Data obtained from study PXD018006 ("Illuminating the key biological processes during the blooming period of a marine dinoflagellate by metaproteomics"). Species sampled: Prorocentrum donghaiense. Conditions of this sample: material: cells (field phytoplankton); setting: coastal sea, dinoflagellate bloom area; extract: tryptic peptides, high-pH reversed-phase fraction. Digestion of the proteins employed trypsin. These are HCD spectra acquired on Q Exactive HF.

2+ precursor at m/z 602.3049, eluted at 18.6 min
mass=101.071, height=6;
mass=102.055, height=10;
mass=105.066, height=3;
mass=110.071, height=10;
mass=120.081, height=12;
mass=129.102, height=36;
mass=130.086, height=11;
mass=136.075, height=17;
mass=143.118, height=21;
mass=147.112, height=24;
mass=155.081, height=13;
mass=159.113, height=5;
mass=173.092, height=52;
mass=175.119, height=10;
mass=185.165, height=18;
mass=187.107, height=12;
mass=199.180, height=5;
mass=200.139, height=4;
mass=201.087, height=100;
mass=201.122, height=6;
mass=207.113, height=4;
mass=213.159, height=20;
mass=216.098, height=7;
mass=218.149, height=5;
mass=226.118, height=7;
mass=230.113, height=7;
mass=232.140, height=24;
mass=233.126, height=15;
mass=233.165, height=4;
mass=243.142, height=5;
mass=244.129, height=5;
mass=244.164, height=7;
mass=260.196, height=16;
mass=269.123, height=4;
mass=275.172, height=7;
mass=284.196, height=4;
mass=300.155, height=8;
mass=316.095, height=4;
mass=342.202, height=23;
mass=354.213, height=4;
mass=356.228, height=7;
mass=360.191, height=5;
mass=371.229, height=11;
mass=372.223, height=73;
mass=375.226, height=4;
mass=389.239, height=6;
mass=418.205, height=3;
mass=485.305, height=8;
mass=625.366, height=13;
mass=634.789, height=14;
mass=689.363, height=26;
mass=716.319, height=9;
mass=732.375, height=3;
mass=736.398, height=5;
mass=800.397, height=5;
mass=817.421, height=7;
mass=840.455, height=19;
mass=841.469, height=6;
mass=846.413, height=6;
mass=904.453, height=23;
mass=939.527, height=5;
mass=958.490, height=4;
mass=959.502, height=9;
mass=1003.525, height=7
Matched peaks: 147.112 [y1] | 218.149 [y2] | 275.172 [y3] | 372.223 [y4] | 485.305 [y5] | 689.363 [y7] | 817.421 [y8] | 904.453 [y9] | 1003.525 [y10] | 201.087 [b2] | 300.155 [b3] | 129.102 [y1-H2O] | 130.086 [y1-NH3] | 200.139 [y2-H2O] | 201.122 [y2-NH3] | 354.213 [y4-H2O] | 625.366 [y7-CH4SO] | 800.397 [y8-NH3] | 840.455 [y9-CH4SO] | 939.527 [y10-CH4SO] | 173.092 [a2] | 155.081 [internal PG] | 159.113 [internal VS-CO] | 187.107 [internal VS] | 216.098 [internal SQ] | 226.118 [internal PGA] | 101.071 [imm. Q] | 102.055 [imm. E]
ID: AEVSQGM(+15.99)LPGAK
Confidence: 99%
Modifications: oxidation on M7 | Explained intensity: 60% | Cleavages seen: 9 of 11 | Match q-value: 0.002 | Protein match: PspA/IM30 family protein (PCOR1329_LOCUS5771, A0ABN9PXF2) | Residues: 101-112 | Measured neutral mass: 1202.595 Da